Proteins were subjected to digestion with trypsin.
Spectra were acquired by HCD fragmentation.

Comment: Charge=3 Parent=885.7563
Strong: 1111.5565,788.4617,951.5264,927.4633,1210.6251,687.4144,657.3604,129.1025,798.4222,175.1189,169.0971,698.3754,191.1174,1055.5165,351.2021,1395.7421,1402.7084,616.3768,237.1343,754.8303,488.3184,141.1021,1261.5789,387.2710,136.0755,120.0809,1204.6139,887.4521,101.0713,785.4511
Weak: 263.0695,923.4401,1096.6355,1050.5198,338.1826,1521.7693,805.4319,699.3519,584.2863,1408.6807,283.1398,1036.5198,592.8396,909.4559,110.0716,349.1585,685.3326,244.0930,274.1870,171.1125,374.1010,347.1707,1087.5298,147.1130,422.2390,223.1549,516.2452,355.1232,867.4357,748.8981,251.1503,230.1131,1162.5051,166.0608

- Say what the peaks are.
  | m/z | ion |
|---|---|
| 175.12 | y1 |
| 274.19 | y2 |
| 387.27 | y3 |
| 488.32 | y4 |
| 616.38 | y5 |
| 687.41 | y6 |
| 788.46 | y7 |
| 951.53 | y8 |
| 1111.56 | y9 |
| 1210.63 | y10 |
| 237.13 | b2 |
| 338.18 | b3 |
| 584.29 | b5 |
| 685.33 | b6 |
| 798.42 | b7 |
| 927.46 | b8 |
| 1055.52 | b9 |
| 1408.68 | y12-CH4SO |
| 909.46 | b8-H2O |
| 230.11 | internal QT |
| 244.09 | internal QD |
| 263.07 | internal DM(ox) |
| 101.07 | immonium Q |
| 110.07 | immonium H |
| 136.08 | immonium Y |

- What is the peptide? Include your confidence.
  VHTVM(ox)TLEQQDM(ox)VC(cam)YTAQTLVR
Assignment confidence: 99%

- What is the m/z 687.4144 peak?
  Ion y6 is the peak at m/z 687.4144: the last 6 residues (AQTLVR), charge 1+.